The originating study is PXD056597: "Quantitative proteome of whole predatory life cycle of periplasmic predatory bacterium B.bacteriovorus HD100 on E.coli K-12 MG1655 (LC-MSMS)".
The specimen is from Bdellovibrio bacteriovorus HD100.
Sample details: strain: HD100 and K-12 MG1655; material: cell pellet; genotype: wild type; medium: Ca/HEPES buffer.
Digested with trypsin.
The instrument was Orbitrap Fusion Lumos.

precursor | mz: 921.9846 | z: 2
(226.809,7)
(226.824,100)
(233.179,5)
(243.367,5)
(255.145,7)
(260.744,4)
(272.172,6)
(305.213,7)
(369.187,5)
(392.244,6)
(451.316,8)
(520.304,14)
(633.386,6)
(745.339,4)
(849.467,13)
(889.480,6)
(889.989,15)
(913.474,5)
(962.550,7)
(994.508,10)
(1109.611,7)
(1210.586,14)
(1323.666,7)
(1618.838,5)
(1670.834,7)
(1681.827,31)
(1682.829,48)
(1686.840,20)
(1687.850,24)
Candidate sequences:
  [+304.2071]-SQISEIFANYNPR, probability 99%
PTMs: a TMTpro tag on the N-terminus | Calculated monoisotopic mass: 1841.9597 Da | Bond coverage: 7 of 12 | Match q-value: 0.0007 | Protein: Putative exonuclease (Bd3140, Q6MIL5) | Residues: 11-23 | Species: Bdellovibrio bacteriovorus | Residues the ladder does not order: S4-E5, A8-N11, P12-R13
Fragment annotation: y2 (272.172) | y8 (994.508) | y10 (1210.586) | y11 (1323.666) | b1 (392.244) | b2 (520.304) | b3 (633.386) | b5 (849.467) | b6 (962.550) | b7 (1109.611) | y2-NH3 (255.145) | y3-NH3 (369.187) | parent-NH3++ (913.474) | tag ion (305.213)